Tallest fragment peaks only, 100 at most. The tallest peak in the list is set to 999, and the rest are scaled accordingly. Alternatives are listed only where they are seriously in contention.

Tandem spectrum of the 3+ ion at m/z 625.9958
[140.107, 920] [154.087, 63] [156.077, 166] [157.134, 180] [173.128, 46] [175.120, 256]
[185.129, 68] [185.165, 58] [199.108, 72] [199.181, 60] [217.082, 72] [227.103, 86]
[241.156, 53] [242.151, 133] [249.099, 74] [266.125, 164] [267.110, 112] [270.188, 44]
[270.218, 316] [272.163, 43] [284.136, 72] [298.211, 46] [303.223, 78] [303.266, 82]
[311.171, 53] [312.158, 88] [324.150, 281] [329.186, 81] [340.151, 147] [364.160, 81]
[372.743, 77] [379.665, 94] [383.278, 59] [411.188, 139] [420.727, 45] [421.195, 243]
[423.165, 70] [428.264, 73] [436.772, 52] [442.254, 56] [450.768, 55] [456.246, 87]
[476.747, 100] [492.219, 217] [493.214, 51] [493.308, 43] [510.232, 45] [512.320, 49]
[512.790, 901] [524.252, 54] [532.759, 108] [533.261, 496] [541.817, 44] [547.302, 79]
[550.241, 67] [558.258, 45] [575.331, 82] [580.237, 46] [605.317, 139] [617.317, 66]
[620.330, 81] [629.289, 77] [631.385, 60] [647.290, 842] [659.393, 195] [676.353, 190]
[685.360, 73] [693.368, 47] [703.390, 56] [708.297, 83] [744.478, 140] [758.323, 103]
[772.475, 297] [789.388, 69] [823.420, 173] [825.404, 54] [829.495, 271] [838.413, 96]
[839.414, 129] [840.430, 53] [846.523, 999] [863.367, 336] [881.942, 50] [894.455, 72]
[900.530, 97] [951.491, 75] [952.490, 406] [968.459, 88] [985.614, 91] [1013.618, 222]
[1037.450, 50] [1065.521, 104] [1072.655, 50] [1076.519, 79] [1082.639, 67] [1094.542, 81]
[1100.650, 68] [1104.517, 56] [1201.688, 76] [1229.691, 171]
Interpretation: ILREFLGK(prop)SEPEHQH
Posterior probability: 0.90
Other possibilities: none close
Intensity explained: 36%
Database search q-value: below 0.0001
Source protein: Lysophosphatidylserine lipase ABHD12 (ABHD12, Q8N2K0)
Organism: Homo sapiens
Assigned peaks:
647.290  y5
863.367  y7
772.475  b6
324.150  y5^2+
829.495  b7
421.195  y3
1013.618  b8
492.219  int(PEHQ)
659.393  b5
1229.691  b10
156.077  y1
266.125  y2-18
744.478  a6
267.110  y2-17
758.323  y6-18
379.665  y6-18^2+
329.186  int(GK(prop)S)
364.160  int(PEH)
620.330  prec-17^3+
629.289  y5-18
284.136  y2
1100.650  b9
1082.639  b9-18
550.241  y4
199.181  a2
383.278  b3
1104.517  y9
825.404  y13^2+
524.252  y8^2+
311.171  int(GK(prop)S-18)
881.942  y14^2+
1072.655  a9
512.320  b4
541.817  b9-18^2+

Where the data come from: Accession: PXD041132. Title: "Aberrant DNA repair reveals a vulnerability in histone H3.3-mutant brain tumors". The sample originates from Homo sapiens. Experimental condition: strain: U2OS; material: cells (histone gel bands from total extract). Proteins were digested with trypsin. Precursors were fragmented using HCD; instrument: Q Exactive HF.